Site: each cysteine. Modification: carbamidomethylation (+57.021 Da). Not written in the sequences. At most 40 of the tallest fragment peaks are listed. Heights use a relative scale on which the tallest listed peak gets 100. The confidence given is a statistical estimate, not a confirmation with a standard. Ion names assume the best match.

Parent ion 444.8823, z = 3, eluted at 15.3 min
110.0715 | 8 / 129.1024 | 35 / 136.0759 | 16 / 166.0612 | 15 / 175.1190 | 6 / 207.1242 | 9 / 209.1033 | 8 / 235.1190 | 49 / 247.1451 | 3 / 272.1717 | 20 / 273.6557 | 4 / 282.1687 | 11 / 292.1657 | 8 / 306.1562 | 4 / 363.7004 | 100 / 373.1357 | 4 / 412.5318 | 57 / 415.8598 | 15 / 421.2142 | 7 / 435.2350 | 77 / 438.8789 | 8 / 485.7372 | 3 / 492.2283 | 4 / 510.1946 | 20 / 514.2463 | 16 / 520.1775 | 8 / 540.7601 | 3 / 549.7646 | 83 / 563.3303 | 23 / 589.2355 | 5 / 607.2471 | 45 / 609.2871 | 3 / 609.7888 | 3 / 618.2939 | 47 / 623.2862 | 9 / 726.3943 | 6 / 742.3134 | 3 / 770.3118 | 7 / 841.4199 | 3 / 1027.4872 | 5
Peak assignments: 175.1190 -> y(1) +R | 272.1717 -> y(2) +P | 435.2350 -> y(3) +Y | 563.3303 -> y(4) +K | 282.1687 -> y(4)(2+) | 726.3943 -> y(5) +Y | 363.7004 -> y(5)(2+) | 841.4199 -> y(6) +D | 421.2142 -> y(6)(2+) | 485.7372 -> y(7)(2+) +E | 1027.4872 -> y(8) +G | 514.2463 -> y(8)(2+) | 549.7646 -> y(9)(2+) +A | 618.2939 -> y(10)(2+) +H | 412.5318 -> y(10)(3+) | 235.1190 -> b(2) +PH | 306.1562 -> b(3) +A | 607.2471 -> b(6) +GED | 770.3118 -> b(7) +Y | 273.6557 -> y(4)-17(2+) | 540.7601 -> y(9)-18(2+) | 609.2871 -> y(10)-18(2+) | 589.2355 -> b(6)-18 | 207.1242 -> a(2) | 742.3134 -> a(7) | 438.8789 -> prec-18(3+) | 209.1033 -> internal-HA | 292.1657 -> internal-YK | 373.1357 -> internal-AGED | 110.0715 -> immonium H | 136.0759 -> immonium Y | 609.7888 -> y(10)-18(2+) isotope
Putative IDs:
  PHAGEDYKYPR [very strong, 99%]
Modified residues: none | Chemical formula: C60H85N17O18 | Theoretical neutral mass: 1331.6258 Da | Precursor error: -0.6 ppm | Measured neutral mass: 1331.625 Da

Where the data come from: The sample: run type: standard. Fragmentation mode: HCD. Origin: chemical peptide synthesis.